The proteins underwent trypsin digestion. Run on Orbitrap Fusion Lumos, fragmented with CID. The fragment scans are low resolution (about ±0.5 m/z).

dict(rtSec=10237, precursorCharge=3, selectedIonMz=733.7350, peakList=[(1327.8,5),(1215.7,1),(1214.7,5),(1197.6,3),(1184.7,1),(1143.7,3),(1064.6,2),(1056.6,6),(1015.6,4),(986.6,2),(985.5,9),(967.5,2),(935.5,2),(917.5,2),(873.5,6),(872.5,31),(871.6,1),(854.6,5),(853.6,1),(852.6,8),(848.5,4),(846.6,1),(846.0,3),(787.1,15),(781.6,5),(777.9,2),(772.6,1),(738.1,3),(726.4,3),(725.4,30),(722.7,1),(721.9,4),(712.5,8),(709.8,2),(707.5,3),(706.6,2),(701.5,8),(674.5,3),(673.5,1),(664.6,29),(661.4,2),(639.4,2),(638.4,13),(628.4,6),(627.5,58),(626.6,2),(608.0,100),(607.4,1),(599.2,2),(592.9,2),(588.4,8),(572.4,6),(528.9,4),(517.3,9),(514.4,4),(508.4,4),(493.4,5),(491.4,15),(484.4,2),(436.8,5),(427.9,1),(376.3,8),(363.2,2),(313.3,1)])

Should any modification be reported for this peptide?
Yes. Reportable: a TMT 6/10/11-plex tag on the N-terminus, oxidation on M13 and a TMT 6/10/11-plex tag on K15.

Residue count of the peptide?
Its length is 15 residues.

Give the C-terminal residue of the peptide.
It is lysine (K).

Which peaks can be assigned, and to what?
ion	m/z
b9^2	608.0
b4	627.5
y5	872.5
y4	725.4
b10^2	664.6
y11^2	787.1
y2	491.4
y3	638.4
y6	985.5
y1	376.3
b6	852.6
b4 M+1	628.4
y7	1056.6
y5 M+1	873.5
b8^2	572.4
b12^2	781.6
b9	1214.7
b10	1327.8
y5-H2O	854.6
y5^2	436.8
y6^2	493.4
b7	1015.6
b3	514.4
b7^2	508.4
y7^2	528.9
b11^2	738.1
b8	1143.7
y9^2	674.5
b13-H2O^2	846.0
y4 M+1	726.4
b5-H2O	706.6
y8^2	592.9
y6 M+1	986.6
y3 M+1	639.4
b9 M+1	1215.7
y8	1184.7
b6 M+1	853.6

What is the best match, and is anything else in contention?
(tmt)-NAVIPQYQALFSM(ox)DK(tmt)
ID confidence: high

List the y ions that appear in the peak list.
y1, y2, y3, y4, y5, y6, y7, y8, y9 and y11.

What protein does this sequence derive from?
ATP-dependent clpX-like chaperone, mitochondrial (CLPX, O76031), residues 523 to 537.

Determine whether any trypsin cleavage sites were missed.
None present.

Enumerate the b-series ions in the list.
b3, b4, b6, b7, b8, b9, b10, b11 and b12.